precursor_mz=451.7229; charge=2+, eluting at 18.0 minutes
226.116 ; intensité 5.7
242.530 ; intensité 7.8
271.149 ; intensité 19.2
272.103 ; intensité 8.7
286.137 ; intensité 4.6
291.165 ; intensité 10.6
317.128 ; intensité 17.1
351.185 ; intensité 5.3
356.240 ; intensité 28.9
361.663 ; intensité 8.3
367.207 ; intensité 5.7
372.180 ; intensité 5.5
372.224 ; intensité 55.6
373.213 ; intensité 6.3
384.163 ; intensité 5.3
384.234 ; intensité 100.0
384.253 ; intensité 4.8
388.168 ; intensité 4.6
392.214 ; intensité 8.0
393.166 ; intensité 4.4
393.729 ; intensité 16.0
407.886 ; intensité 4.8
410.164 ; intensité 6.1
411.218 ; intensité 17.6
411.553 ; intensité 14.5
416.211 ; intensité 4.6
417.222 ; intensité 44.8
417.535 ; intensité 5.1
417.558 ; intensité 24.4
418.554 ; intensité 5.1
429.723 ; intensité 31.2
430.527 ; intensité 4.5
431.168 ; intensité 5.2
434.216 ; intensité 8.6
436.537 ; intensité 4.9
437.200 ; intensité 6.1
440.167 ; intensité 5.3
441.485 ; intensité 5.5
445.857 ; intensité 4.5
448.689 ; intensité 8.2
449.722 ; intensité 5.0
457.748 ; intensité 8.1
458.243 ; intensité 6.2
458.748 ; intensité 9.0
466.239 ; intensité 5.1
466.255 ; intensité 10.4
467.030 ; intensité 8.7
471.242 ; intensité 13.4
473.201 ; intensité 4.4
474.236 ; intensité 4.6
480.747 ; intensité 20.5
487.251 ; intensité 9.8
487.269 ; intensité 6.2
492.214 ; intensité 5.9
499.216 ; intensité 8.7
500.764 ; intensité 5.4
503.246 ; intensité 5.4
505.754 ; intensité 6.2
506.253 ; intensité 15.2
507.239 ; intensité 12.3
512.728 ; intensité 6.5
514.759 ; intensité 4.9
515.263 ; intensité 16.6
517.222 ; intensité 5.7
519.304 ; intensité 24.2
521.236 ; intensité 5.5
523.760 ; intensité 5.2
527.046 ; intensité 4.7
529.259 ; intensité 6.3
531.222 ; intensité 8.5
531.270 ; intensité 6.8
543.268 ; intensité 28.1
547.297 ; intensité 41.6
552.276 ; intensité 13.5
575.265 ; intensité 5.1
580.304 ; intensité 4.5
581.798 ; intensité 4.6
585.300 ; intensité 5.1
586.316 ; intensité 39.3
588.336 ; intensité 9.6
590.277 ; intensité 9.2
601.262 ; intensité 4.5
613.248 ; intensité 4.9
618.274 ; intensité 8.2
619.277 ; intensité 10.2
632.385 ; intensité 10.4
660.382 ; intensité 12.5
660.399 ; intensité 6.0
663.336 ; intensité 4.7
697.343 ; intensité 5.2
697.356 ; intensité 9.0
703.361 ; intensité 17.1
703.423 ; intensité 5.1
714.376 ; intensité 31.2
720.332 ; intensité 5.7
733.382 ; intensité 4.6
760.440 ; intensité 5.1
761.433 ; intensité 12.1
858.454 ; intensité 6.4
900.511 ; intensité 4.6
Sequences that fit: {"[+57.0215]-MQVDPQK": "80%", "M[+57.0215]QVDPQK": "5%"}
Protein: Solute carrier family 25 member 3 (SLC25A3, Q00325) | Location: 93-99 | Organism: Homo sapiens
Peak identities (best match): 317.13 is b2, 372.22 is y3, 487.25 is y4, 531.22 is b4, 586.32 is y5, 697.36 is y6-NH3, 714.38 is y6

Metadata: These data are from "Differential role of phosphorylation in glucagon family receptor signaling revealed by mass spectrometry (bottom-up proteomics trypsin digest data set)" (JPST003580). Sample organism: Homo sapiens. Experimental condition: strain: FreeStyle 293-F; material: cells; treatment: biotinylated GCGR agonist; dose: 1 µM; time: 10 min. Peptides were produced with trypsin as the protease.